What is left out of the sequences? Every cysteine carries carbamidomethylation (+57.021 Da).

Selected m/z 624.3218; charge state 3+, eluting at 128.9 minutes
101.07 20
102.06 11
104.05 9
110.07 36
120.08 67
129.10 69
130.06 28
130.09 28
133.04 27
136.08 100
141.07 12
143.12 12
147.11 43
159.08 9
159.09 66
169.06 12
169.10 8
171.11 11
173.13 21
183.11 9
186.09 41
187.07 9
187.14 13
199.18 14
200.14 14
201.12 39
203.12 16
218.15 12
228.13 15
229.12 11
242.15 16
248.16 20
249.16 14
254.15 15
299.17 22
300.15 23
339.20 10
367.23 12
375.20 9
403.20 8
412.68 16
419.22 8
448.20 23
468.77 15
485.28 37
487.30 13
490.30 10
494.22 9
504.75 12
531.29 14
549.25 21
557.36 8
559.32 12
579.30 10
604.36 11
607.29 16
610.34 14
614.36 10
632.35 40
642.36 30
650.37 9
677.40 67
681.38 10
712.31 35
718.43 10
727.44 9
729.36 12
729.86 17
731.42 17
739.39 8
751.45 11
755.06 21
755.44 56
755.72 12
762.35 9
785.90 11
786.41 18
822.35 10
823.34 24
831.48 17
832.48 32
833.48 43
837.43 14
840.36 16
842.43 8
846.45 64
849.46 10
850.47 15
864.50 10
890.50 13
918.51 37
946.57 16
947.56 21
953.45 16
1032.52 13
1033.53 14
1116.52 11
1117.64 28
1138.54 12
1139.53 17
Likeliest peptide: ERSLGVLYLQYGDETK
Confidence: 99%
Molecular formula: C83H131N21O28 | Monoisotopic mass: 1869.9472 Da | Cleavages seen: 8 of 15 | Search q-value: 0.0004 | From protein: Sickle tail protein homolog (KIAA1217, Q5T5P2) | Protein's organism: Homo sapiens | Measured neutral mass: 1869.944 Da | Residues the ladder does not order: E1-V6, G12-E14
Labelled peaks:
m/z 101.07: imm Q
m/z 102.06: a1
m/z 129.10: y1-H2O
m/z 130.09: y1-NH3
m/z 136.08: imm Y
m/z 147.11: y1
m/z 248.16: y2
m/z 549.25: y5
m/z 614.36: a6
m/z 642.36: b6
m/z 681.38: b12-H2O²⁺
m/z 712.31: y6
m/z 727.44: a7
m/z 755.44: b7
m/z 822.35: y7-H2O
m/z 823.34: y7-NH3
m/z 840.36: y7
m/z 918.51: b8
m/z 953.45: y8
m/z 1116.52: y9

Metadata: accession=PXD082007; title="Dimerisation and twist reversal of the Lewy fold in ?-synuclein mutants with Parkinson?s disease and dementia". The sample is from Homo sapiens. Recorded for this sample: material: brain; extract: sarkosyl-insoluble fraction; method: label-free LC-MS/MS, Q Exactive Plus. The digestion used trypsin. Fragmentation = HCD.